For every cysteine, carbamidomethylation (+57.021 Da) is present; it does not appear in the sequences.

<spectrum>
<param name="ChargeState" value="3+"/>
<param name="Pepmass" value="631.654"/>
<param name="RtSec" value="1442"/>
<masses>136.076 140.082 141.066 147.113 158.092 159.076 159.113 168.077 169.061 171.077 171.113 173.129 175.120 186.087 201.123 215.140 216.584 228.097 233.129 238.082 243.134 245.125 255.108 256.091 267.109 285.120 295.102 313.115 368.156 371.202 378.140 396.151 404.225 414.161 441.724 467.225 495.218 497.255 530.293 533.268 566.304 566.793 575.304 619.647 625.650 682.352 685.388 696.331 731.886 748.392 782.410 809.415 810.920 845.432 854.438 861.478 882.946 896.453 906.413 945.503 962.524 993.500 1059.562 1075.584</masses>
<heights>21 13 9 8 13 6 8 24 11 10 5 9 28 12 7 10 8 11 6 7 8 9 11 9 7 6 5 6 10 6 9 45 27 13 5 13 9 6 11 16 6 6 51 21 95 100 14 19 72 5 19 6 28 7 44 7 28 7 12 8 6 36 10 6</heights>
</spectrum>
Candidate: QGSGTVVDRPSLYEAASR 99%
Theoretical neutral mass: 1891.9388 Da | Share of listed intensity explained: 72% | Taxon: Echinococcus multilocularis | Order taken from the database: V7-D8, A15-S17
Peak annotations:
| m/z | ion |
|---|---|
| 175.120 | y1 |
| 404.225 | y4 |
| 533.268 | y5 |
| 696.331 | y6 |
| 809.415 | y7 |
| 896.453 | y8 |
| 993.500 | y9 |
| 497.255 | y9^2 |
| 575.304 | y10^2 |
| 682.352 | y12^2 |
| 731.886 | y13^2 |
| 782.410 | y14^2 |
| 810.920 | y15^2 |
| 854.438 | y16^2 |
| 882.946 | y17^2 |
| 186.087 | b2 |
| 566.304 | y10-H2O^2 |
| 566.793 | y10-NH3^2 |
| 845.432 | y16-H2O^2 |
| 168.077 | b2-H2O |
| 169.061 | b2-NH3 |
| 255.108 | b3-H2O |
| 256.091 | b3-NH3 |
| 313.115 | b4-NH3 |
| 414.161 | b5-NH3 |
| 441.724 | b9-H2O^2 |
| 158.092 | a2 |
| 245.125 | a3 |
| 625.650 | p-H2O^3 |
| 141.066 | GT-H2O internal |
| 159.076 | GT internal |
| 173.129 | TV-CO internal |
| 201.123 | TV internal |
| 371.202 | VDR internal |
| 136.076 | immonium Y |

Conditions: Species of origin: Echinococcus multilocularis. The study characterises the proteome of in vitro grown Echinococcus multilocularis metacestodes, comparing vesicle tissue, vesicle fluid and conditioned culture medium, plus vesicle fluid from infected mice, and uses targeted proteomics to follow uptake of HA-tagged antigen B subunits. Sample details: material: metacestode vesicle tissue; method: nanoLC C18, Q Exactive, data-dependent label-free. Protease used: trypsin. The method of fragmentation was HCD.